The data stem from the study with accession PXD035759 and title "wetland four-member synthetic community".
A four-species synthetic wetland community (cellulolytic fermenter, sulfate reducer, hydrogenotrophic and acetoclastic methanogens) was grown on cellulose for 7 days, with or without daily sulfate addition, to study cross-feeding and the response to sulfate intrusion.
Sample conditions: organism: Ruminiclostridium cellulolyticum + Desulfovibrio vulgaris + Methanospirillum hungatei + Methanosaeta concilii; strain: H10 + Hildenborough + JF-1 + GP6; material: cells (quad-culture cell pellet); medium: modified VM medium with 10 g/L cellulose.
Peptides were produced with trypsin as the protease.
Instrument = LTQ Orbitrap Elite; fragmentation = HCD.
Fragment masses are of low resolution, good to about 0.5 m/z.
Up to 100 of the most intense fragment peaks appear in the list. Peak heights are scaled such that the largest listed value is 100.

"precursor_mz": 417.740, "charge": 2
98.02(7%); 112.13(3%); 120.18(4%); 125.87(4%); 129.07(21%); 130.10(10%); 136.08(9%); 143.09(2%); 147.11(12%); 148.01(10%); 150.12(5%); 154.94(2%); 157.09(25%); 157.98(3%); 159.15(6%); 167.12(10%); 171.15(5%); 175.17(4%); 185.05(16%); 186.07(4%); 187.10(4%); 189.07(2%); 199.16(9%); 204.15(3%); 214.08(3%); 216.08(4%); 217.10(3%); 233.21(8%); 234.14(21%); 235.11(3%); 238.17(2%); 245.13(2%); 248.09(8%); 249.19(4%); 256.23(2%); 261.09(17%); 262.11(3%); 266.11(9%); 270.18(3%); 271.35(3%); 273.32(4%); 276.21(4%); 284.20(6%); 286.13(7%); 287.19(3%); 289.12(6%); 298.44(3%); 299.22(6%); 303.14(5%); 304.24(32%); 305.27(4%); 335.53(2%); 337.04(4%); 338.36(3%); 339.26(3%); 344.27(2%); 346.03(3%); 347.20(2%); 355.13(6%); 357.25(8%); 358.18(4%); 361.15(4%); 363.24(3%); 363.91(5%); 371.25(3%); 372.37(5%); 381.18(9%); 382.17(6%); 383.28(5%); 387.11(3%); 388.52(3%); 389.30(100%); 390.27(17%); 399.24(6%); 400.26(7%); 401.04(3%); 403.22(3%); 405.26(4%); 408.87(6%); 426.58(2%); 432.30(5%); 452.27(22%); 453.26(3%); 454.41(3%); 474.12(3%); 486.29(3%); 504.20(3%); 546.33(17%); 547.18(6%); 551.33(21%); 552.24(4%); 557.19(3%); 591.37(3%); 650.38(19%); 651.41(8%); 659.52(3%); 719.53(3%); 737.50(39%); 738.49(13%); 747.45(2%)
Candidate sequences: {"PSVVAFSK": "99%"}
PTMs: none
Elemental formula: C39H63N9O11
Explained intensity: 34%
Backbone bonds with an ion: 7 of 7
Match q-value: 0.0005
From protein: Chaperone protein DnaK (dnaK, B8I305)
Residues: 37-44
Measured neutral mass: 833.465 Da
Termini: one end was not made by the enzyme
Fragment ions: 129.07 (y1-H2O), 147.11 (y1), 157.09 (a2), 167.12 (b2-H2O), 185.05 (b2), 234.14 (y2), 256.23 (a3), 266.11 (b3-H2O), 284.20 (b3), 363.24 (y3-H2O), 381.18 (y3), 452.27 (y4), 453.26 (y4 13C), 551.33 (y5), 552.24 (y5 13C), 650.38 (y6), 651.41 (y6 13C), 737.50 (y7), 738.49 (y7 13C)